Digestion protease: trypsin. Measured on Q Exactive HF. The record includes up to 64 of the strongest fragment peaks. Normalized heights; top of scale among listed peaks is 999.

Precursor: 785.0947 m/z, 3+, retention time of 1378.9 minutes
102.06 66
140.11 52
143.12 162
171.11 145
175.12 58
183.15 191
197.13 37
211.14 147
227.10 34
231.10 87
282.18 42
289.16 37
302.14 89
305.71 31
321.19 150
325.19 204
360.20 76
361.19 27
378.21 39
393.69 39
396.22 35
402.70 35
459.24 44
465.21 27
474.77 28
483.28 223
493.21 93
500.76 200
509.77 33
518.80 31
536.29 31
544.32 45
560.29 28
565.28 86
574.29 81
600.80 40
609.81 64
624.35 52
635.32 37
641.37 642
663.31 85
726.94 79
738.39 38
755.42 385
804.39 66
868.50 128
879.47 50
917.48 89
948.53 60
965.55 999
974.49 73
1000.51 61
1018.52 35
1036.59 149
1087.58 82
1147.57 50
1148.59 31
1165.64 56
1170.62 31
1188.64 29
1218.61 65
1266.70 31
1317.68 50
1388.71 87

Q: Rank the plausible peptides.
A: VAPEEHPTLLTEAPLNPK[Propionyl]ANR
Est. probability: 90%

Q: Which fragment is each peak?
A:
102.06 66 E immonium
140.11 52 ?
143.12 162 a2
171.11 145 b2
175.12 58 y1
183.15 191 PL-CO internal
197.13 37 ?
211.14 147 PL internal
227.10 34 PE internal
231.10 87 TE internal
282.18 42 PK[Propionyl] internal
289.16 37 y2
302.14 89 TEA internal
305.71 31 ?
321.19 150 y5 2+
325.19 204 PLN internal
360.20 76 y3
361.19 27 ?
378.21 39 y6 2+
393.69 39 ?
396.22 35 NPK[Propionyl] internal
402.70 35 ?
459.24 44 ?
465.21 27 EHPT internal
474.77 28 y8-NH3 2+
483.28 223 y8 2+
493.21 93 PEEH internal
500.76 200 ?
509.77 33 ?
518.80 31 y9 2+
536.29 31 ?
544.32 45 y4
560.29 28 ?
565.28 86 ?
574.29 81 ?
600.80 40 ?
609.81 64 ?
624.35 52 y5-NH3
635.32 37 a6
641.37 642 y5
663.31 85 b6
726.94 79 ?
738.39 38 y6-NH3
755.42 385 y6
804.39 66 ?
868.50 128 y7
879.47 50 ?
917.48 89 ?
948.53 60 y8-NH3
965.55 999 y8
974.49 73 b9
1000.51 61 ?
1018.52 35 ?
1036.59 149 y9
1087.58 82 b10
1147.57 50 ?
1148.59 31 ?
1165.64 56 y10
1170.62 31 b11-H2O
1188.64 29 b11
1218.61 65 ?
1266.70 31 ?
1317.68 50 b12
1388.71 87 b13

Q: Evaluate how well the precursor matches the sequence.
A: Expected m/z 785.0885; deviation +7.9 ppm.